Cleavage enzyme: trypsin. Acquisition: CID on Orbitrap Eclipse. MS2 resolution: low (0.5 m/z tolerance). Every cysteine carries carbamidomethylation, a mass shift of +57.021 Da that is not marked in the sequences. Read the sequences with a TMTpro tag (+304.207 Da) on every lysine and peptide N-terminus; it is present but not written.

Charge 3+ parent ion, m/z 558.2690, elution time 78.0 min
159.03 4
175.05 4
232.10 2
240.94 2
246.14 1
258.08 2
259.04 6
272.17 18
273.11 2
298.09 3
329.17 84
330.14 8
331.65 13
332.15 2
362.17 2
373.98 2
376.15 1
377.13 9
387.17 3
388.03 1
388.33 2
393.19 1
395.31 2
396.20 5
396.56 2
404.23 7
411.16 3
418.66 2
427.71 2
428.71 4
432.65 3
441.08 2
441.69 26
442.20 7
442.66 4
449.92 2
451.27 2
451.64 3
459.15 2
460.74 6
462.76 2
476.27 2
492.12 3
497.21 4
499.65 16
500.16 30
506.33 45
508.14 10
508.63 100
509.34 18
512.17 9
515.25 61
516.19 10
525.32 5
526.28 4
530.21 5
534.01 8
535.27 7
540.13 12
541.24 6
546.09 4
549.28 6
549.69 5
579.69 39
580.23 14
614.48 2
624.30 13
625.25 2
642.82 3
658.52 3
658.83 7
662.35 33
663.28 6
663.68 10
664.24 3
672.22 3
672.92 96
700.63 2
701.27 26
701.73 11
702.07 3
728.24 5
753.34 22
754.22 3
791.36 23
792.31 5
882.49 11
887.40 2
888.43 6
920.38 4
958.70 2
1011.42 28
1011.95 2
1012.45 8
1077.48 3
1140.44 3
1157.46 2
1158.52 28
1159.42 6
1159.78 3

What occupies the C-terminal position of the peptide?
Residue: arginine (R).

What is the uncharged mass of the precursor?
The neutral mass is 1671.785 Da, from (m/z − 1.00728) × 3.

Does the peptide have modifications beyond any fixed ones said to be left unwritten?
No modification to report.

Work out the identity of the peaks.
| m/z | ion |
|---|---|
| 175.05 | y1 +R |
| 272.17 | y2 +P |
| 329.17 | y3 +G |
| 515.25 | y4 +W |
| 662.35 | y5 +F |
| 331.65 | y5 2+ |
| 791.36 | y6 +E |
| 396.20 | y6 2+ |
| 920.38 | y7 +E |
| 460.74 | y7 2+ |
| 525.32 | y8 2+ +E |
| 362.17 | b1 +G |
| 509.34 | b2 +F |
| 624.30 | b3 +D |
| 753.34 | b4 +E |
| 377.13 | b4 2+ |
| 882.49 | b5 +E |
| 441.69 | b5 2+ |
| 1011.42 | b6 +E |
| 506.33 | b6 2+ |
| 1158.52 | b7 +F |
| 579.69 | b7 2+ |
| 672.92 | b8 2+ +W |
| 701.27 | b9 2+ +G |
| 159.03 | imm. W |
| 516.19 | y4 M+1 |
| 625.25 | b3 M+1 |
| 663.28 | y5 M+1 |
| 754.22 | b4 M+1 |
| 792.31 | y6 M+1 |
| 1159.42 | b7 M+1 |

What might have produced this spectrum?
GFDEEEFWGPR
How sure: very strong, 99%